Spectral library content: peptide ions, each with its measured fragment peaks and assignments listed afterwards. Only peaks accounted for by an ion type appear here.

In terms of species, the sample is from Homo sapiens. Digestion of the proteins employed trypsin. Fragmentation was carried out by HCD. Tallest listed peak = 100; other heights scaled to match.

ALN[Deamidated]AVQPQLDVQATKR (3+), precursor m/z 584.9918
157.133 60 a2
159.076 3 int N[Deamidated]A-28
175.118 10 y1
185.128 25 b2
187.071 15 int N[Deamidated]A
226.118 14 int QP
228.133 13 int VQ
229.117 4 int LN[Deamidated]
286.139 15 int N[Deamidated]AV
299.172 4 int AVQ
300.154 31 b3
357.175 5 int QLD
371.190 12 b4
529.801 5 y9^2
578.326 100 y10^2
603.351 5 y5
633.348 42 y11-18^2
633.845 51 y11-17^2
642.352 9 y11^2
691.889 10 y12^2
702.425 16 y6
727.409 17 y13^2
776.408 4 y14-17^2
784.922 32 y14^2
817.445 18 y7
930.531 22 y8
1155.646 77 y10
ID confidence: 99%

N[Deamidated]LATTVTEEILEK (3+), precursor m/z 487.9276
102.056 38 imm E
129.103 37 y1-18
130.086 22 y1-17
147.113 36 y1
173.092 10 int AT
185.092 16 int TT-18
201.124 100 a2
203.104 16 int TT
213.087 10 int TE-18
215.139 16 int EI-28
229.118 34 b2
231.098 15 int TE
243.134 19 int EI
258.145 22 y2-18
259.092 11 int EE
276.156 21 y2
300.156 17 b3
360.140 14 int TEE
383.192 12 b4-18
389.240 34 y3
484.241 32 b5-18
502.324 17 y4
631.367 33 y5
760.410 26 y6
861.456 46 y7
ID confidence: 99%

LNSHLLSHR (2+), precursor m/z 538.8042
110.072 100 imm H
175.120 22 y1
197.104 4 int SH-28
211.108 6 b2-17
225.099 10 int SH
228.135 12 b2
251.151 4 int HL
312.179 4 y2
338.183 4 int SHL
381.723 10 y6^2
399.211 23 y3
424.231 8 a4
425.239 12 y7^2
452.227 11 b4
482.261 12 y8^2
512.296 46 y4
529.798 4 precursor-18^2
530.290 5 precursor-17^2
565.312 14 b5
625.380 51 y5
678.396 6 b6
762.440 17 y6
849.472 22 y7
963.515 3 y8
ID confidence: 99%